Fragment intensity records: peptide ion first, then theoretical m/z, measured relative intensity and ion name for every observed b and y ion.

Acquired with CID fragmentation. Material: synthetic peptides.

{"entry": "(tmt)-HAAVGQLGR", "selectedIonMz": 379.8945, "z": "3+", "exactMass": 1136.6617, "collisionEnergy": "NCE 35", "ions": [[530.30, 1000, "y5"], [509.30, 710, "b3"], [255.16, 660, "b3 2+"], [304.69, 470, "b4 2+"], [333.20, 370, "b5 2+"], [345.22, 370, "y3"], [397.23, 300, "b6 2+"], [219.64, 290, "b2 2+"], [315.19, 250, "y6 2+"], [629.37, 240, "y6"], [438.27, 230, "b2"], [232.14, 220, "y2"], [367.23, 220, "b1"], [175.12, 200, "y1"], [265.66, 190, "y5 2+"], [473.28, 190, "y4"], [453.77, 180, "b7 2+"], [608.37, 140, "b4"], [482.28, 90, "b8 2+"], [237.15, 40, "y4 2+"], [665.39, 40, "b5"], [184.12, 30, "b1 2+"], [386.23, 30, "y8 2+"], [700.41, 30, "y7"], [173.12, 20, "y3 2+"], [116.57, 10, "y2 2+"]]}

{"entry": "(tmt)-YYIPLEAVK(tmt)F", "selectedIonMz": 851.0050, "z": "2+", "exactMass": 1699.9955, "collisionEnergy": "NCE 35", "ions": [[1032.63, 1000, "y7"], [669.38, 690, "b3"], [556.30, 510, "b2"], [768.47, 460, "b9 2+"], [822.49, 260, "y5"], [693.45, 170, "y4"], [766.43, 170, "b4"], [1145.71, 140, "y8"], [393.23, 130, "b1"], [523.34, 130, "y2"], [1308.78, 120, "y9"], [935.58, 110, "y6"], [1008.56, 100, "b6"], [622.41, 70, "y3"], [1079.60, 60, "b7"], [1178.67, 50, "b8"], [879.52, 40, "b5"], [573.36, 20, "y8 2+"]]}

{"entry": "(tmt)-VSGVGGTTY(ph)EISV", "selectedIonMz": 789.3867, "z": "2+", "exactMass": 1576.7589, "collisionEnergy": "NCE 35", "ions": [[1260.57, 1000, "b10"], [690.27, 500, "y5"], [1131.53, 333, "b9"], [572.36, 267, "b4"], [1373.66, 267, "b11"], [686.40, 233, "b6"], [629.38, 133, "b5"], [888.50, 100, "b8"], [318.20, 67, "y3"], [329.24, 67, "b1"], [447.24, 67, "y4"], [949.39, 67, "y8"], [1006.41, 67, "y9"], [1105.48, 67, "y10"], [1249.53, 67, "y12"], [416.27, 33, "b2"]]}

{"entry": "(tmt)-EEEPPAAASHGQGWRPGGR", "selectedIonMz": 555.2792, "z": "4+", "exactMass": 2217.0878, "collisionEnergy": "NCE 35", "ions": [[617.30, 1000, "b3"], [668.83, 910, "y13 2+"], [534.61, 860, "y16 3+"], [542.32, 800, "y5"], [597.80, 690, "y11 2+"], [752.88, 560, "y15 2+"], [704.35, 490, "y14 2+"], [633.32, 470, "y12 2+"], [485.75, 390, "y9 2+"], [446.23, 310, "y13 3+"], [714.35, 260, "b4"], [369.86, 210, "y10 3+"], [502.26, 210, "y15 3+"], [398.87, 200, "y11 3+"], [882.44, 140, "b6"], [488.26, 120, "b2"], [624.81, 120, "b10 2+"], [653.32, 120, "b11 2+"], [386.21, 90, "y4"], [422.55, 90, "y12 3+"], [682.00, 90, "b18 3+"], [457.24, 80, "y8 2+"], [620.63, 80, "y18 3+"], [745.86, 80, "b13 2+"], [953.48, 80, "b7"], [469.90, 70, "y14 3+"], [611.63, 70, "b15 3+"], [643.98, 70, "b16 3+"], [662.99, 70, "b17 3+"], [717.35, 50, "b12 2+"], [359.21, 40, "b1"], [175.12, 30, "y1"], [364.70, 30, "y6 2+"], [393.21, 30, "y7 2+"], [785.42, 30, "y7"], [289.16, 20, "y3"], [577.62, 20, "y17 3+"], [801.41, 20, "y16 2+"], [811.40, 20, "b5"], [838.90, 20, "b14 2+"], [865.93, 20, "y17 2+"], [1024.51, 20, "b8"], [1111.55, 20, "b9"], [305.16, 10, "y8 3+"], [324.17, 10, "y9 3+"], [728.40, 10, "y6"], [930.45, 10, "y18 2+"]]}

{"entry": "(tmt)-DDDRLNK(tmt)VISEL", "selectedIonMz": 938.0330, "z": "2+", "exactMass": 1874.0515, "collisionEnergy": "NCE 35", "ions": [[707.91, 1000, "b8 2+"], [872.49, 1000, "b11 2+"], [765.94, 510, "y11 2+"], [764.45, 450, "b9 2+"], [650.91, 410, "y9 2+"], [807.96, 260, "b10 2+"], [1300.81, 220, "y9"], [460.22, 190, "b2"], [575.25, 190, "b3"], [1415.84, 190, "y10"], [658.37, 120, "b7 2+"], [917.59, 120, "y6"], [345.20, 110, "b1"], [1530.87, 60, "y11"], [1031.63, 50, "y7"], [1144.71, 50, "y8"], [560.33, 40, "y5"], [731.35, 40, "b4"], [844.44, 40, "b5"], [958.48, 30, "b6"], [459.30, 20, "y6 2+"], [1414.81, 20, "b8"], [461.26, 10, "y4"], [572.86, 10, "y8 2+"], [1315.74, 10, "b7"]]}

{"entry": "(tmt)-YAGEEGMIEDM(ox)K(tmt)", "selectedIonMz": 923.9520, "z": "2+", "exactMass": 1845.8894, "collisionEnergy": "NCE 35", "ions": [[1324.59, 1000, "b10"], [523.31, 390, "y2"], [779.38, 340, "b5"], [650.33, 230, "b4"], [1209.57, 200, "b9"], [1068.53, 190, "y7"], [1080.52, 180, "b8"], [967.44, 160, "b7"], [1383.63, 150, "y10"], [393.23, 130, "b1"], [1454.67, 130, "y11"], [464.27, 110, "b2"], [638.34, 110, "y3"], [767.38, 110, "y4"], [880.46, 100, "y5"], [1197.57, 100, "y8"], [836.40, 90, "b6"], [521.29, 60, "b3"], [376.28, 50, "y1"], [1471.63, 40, "b11"], [1011.51, 30, "y6"], [692.32, 10, "y10 2+"]]}

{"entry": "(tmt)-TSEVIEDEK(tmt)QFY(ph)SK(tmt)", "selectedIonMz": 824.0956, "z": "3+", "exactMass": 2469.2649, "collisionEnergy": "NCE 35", "ions": [[791.90, 1000, "y8 2+"], [1003.51, 230, "b7"], [1004.49, 140, "b12 2+"], [745.41, 110, "b9 2+"], [734.39, 100, "y7 2+"], [669.86, 90, "y6 2+"], [809.44, 60, "b10 2+"], [853.41, 60, "y4"], [547.29, 50, "b3"], [646.36, 50, "b4"], [882.97, 50, "b11 2+"], [888.49, 50, "b6"], [1132.56, 50, "b8"], [759.45, 40, "b5"], [962.50, 40, "y11 2+"], [1070.53, 40, "y13 2+"], [463.31, 30, "y2"], [706.34, 30, "y3"], [376.28, 20, "y1"], [912.96, 20, "y10 2+"], [1048.01, 20, "b13 2+"], [331.22, 10, "b1"]]}